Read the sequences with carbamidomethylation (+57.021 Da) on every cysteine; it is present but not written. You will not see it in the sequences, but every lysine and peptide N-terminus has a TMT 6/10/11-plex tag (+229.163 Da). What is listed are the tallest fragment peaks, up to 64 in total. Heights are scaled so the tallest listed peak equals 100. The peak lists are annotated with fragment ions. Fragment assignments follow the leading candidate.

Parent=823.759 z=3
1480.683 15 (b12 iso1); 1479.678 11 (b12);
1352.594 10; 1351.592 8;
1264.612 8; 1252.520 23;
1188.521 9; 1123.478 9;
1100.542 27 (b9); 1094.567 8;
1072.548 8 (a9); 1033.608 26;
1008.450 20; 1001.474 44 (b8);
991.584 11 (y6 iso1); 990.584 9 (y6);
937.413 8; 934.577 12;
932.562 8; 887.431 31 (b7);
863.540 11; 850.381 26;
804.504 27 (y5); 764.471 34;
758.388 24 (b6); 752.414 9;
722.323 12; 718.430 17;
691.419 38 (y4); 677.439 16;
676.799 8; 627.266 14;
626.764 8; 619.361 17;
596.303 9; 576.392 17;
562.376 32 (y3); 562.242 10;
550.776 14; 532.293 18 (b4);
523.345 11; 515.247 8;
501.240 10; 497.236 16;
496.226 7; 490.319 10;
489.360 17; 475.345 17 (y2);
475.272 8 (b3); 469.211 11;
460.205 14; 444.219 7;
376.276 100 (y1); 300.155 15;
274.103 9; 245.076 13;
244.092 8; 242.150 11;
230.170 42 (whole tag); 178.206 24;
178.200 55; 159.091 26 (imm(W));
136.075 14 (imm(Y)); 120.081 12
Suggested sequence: GTSGPEENVYSEWLESVK
Posterior probability: 99%
Lower-ranked matches: none found
Modified residues: only the fixed ones | Formula: C104[13C]8H171N23[15N]2O37 | Bond coverage: 12 of 17 | Protein: Complement component C6 (C6, E9Q6D8) | Position in protein: 460-477 | Organism: Mus musculus | Neutral mass: 2468.255 Da | Order taken from the database: G1-S3, P5-E6, Y10-E12

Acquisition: Origin (species): Mus musculus. The sample: run type: fraction series; material: liver; genotype: Hlcs floxed; time: 24 h fasted; tmt mix: eGFP-injected control and iCre-injected Hlcs liver knockout; fraction: 13. Digest: trypsin. Mass spectrometer Orbitrap Fusion Lumos, fragmentation HCD.